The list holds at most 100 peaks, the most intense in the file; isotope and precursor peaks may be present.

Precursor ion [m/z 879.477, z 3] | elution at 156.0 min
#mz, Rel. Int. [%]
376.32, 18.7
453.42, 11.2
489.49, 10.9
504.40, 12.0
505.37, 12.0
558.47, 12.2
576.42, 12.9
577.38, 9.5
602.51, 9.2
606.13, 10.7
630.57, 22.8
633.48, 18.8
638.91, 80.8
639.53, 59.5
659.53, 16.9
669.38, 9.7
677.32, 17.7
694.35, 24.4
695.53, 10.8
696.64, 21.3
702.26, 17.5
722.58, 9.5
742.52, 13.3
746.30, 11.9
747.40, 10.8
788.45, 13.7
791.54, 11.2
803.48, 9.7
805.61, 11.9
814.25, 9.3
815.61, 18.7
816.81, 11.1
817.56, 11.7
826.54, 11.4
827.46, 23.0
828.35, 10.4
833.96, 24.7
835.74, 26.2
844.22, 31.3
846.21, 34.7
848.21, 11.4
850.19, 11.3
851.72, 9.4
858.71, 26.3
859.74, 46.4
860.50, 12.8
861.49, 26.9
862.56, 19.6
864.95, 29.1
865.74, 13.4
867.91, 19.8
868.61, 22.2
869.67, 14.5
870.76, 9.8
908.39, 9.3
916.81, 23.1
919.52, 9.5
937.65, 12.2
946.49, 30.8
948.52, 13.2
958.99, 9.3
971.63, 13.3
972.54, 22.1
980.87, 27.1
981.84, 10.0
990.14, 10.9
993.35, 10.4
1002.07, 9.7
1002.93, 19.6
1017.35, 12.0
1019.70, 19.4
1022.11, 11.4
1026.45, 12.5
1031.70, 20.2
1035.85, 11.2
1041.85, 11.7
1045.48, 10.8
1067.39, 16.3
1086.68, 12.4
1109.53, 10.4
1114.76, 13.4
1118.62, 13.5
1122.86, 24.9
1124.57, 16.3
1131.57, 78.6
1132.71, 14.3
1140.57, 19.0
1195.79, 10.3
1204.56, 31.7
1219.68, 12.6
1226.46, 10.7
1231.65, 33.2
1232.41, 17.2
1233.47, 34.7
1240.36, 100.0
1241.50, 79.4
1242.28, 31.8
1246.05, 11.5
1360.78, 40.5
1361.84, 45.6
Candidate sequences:
1. (tmt)-C(cam)NEIISWLDK(tmt)NQTAEK(tmt) (90%)
Chemical formula: C107[13C]12H193N26[15N]3O35S | Intensity explained: 27% | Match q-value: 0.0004 | From protein: Heat shock cognate 71 kDa protein (Hspa8, P63017) | Species: Mus musculus | Observed mass: 2635.409 Da
Interpreted peaks: 376.32: y1, 504.40: b2, 505.37: y2, 576.42: y3, 633.48: b3, 638.91: y7^2+, 677.32: y4, 696.64: y8^2+, 746.30: b4, 805.61: y5, 846.21: y10^2+, 859.74: b10^2+, 916.81: b11^2+, 919.52: y6, 946.49: b6 or y12^2+, 980.87: b12^2+, 1002.93: y13^2+, 1067.39: y14^2+, 1131.57: b15^2+, 1360.78: b9

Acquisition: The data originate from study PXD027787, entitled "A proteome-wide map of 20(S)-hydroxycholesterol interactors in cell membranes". The sample material stems from Mus musculus. Conditions of this sample: strain: NIH3T3; material: cell lysate; extract: biotinylated 20(S)-hydroxycholesterol probe pulldown; method: TMT10plex labelling, real-time search. Peptides were generated by digestion with trypsin. MS2 fragmentation method: CID. MS2 resolution: low (0.5 m/z tolerance).